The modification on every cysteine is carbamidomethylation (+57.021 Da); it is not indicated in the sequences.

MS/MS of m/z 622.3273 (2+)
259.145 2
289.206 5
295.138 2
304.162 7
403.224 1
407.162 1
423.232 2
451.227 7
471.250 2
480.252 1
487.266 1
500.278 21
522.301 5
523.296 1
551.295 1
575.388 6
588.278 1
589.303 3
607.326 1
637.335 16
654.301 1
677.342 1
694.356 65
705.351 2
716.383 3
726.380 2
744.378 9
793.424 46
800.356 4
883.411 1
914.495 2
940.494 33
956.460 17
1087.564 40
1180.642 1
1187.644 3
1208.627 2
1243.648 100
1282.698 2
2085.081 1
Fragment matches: 403.224 -> y3 +DLR; 500.278 -> y4 +P; 637.335 -> y5 +H; 694.356 -> y6 +G; 793.424 -> y7 +V; 940.494 -> y8 +F; 1087.564 -> y9 +F; 304.162 -> b3 +GVF; 451.227 -> b4 +F; 607.326 -> b6 +VG; 744.378 -> b7 +H; 956.460 -> b9 +PD; 677.342 -> y6-17; 589.303 -> b6-18; 726.380 -> b7-18; 423.232 -> a4; 716.383 -> a7; 1243.648 -> precursor; 407.162 -> internal GHPD
Match: GVFFVGHPDLR
Confidence: firm
Modified residues: none; Theoretical neutral mass: 1242.6509 Da; Precursor error: -8.8 ppm; Share of listed intensity explained: 89%; From protein: NADH:ubiquinone oxidoreductase 30kDa subunit domain-containing protein (PDIGIT_LOCUS3406, A0A9W4XRR6); Taxon: Periconia digitata; Cleavage: one end was not made by the enzyme; Stretches of unproven order: G1-V2, L10-R11

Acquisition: The sample was prepared from Periconia digitata. Mycelium ground in liquid nitrogen, sequential Tris/NaCl/urea/guanidine extraction, reduction, alkylation, trypsin digestion, C18 cleanup; nanoUHPLC timsTOF Pro PASEF DDA, Aurora C18 column, 57 min gradient. Recorded for this sample: strain: Y3 (CNCM I-4278); material: mycelium. Enzyme used for proteolysis: trypsin. Which instrument? timsTOF Pro.